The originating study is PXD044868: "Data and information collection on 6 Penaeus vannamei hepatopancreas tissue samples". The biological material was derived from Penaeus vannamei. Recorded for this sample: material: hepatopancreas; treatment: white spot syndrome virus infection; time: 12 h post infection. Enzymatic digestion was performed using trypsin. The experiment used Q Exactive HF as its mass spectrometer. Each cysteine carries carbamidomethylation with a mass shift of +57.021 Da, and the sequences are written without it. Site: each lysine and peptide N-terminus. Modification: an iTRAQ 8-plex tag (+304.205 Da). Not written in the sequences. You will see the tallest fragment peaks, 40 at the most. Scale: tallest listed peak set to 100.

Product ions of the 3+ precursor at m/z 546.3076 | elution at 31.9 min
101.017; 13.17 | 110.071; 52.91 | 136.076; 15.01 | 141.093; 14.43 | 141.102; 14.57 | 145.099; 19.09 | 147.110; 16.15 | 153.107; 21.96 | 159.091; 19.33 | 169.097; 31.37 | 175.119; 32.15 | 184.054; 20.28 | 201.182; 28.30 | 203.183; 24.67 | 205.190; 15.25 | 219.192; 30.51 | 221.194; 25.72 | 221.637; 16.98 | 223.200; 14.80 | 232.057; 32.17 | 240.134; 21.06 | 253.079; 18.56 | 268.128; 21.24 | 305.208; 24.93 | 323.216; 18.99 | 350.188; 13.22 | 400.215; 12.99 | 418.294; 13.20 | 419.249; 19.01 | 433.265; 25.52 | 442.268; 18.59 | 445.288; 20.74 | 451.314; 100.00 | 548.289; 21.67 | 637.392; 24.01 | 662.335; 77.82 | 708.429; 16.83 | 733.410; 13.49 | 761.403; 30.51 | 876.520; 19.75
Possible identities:
1. NENVPAAWK (90%)
Modified residues: only the fixed ones | Theoretical neutral mass: 1635.9194 Da | Error: -11.3 ppm | Bonds covered: 7 of 8 | Source protein: beta-N-acetylhexosaminidase (C7M84_017251, A0A423SKW6) | Residues: 393-401 | Taxon: Penaeus vannamei | Order not fixed by the main ion series: P5-A6
Peak annotations:
- 159.091: Imm-W
- 240.134: int PAA
- 305.208: cleaved tag
- 419.249: b_1
- 451.314: y_1
- 548.289: b_2
- 637.392: y_2
- 662.335: b_3
- 708.429: y_3
- 733.410: a_4
- 761.403: b_4
- 876.520: y_5